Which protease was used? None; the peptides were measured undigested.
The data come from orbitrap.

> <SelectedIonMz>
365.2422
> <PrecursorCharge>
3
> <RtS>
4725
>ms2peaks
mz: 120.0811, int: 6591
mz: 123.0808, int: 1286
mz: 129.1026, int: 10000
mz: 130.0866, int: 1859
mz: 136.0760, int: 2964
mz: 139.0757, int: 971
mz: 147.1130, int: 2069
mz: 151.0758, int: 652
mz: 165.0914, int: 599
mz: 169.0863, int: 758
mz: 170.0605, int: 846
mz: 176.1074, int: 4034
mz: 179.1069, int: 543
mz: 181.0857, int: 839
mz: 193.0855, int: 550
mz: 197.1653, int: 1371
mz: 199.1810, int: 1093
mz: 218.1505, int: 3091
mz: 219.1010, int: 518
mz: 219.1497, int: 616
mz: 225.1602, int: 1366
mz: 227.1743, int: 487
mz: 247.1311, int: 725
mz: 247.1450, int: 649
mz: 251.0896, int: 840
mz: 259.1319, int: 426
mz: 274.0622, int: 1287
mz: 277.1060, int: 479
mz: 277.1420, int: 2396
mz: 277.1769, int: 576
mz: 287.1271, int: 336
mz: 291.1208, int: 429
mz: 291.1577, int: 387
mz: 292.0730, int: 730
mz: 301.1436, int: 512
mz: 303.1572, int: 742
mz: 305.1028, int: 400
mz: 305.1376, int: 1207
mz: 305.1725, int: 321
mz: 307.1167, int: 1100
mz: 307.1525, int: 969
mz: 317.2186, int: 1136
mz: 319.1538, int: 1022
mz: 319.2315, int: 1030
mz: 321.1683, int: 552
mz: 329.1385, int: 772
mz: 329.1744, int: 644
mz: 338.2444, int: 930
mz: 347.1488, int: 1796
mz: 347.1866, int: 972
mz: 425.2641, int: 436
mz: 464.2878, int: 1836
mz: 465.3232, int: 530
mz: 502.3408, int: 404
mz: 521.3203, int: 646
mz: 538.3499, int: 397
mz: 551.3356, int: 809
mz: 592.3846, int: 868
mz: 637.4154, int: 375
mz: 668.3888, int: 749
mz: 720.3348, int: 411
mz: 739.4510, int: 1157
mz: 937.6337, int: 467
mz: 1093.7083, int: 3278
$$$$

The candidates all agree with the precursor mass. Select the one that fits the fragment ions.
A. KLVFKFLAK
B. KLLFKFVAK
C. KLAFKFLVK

The answer is B, KLLFKFVAK. In terms of matched b and y ions, the counts are 2 for A, 7 for B and 1 for C.

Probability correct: 99%
Ions assigned: 147.1130 = y1, 218.1505 = y2, 317.2186 = y3, 464.2878 = y4, 592.3846 = y5, 739.4510 = y6, 502.3408 = b4, 129.1026 = y1-H2O, 130.0866 = y1-NH3, 225.1602 = b2-NH3, 338.2444 = b3-NH3, 1093.7083 = precursor, 120.0811 = Imm-F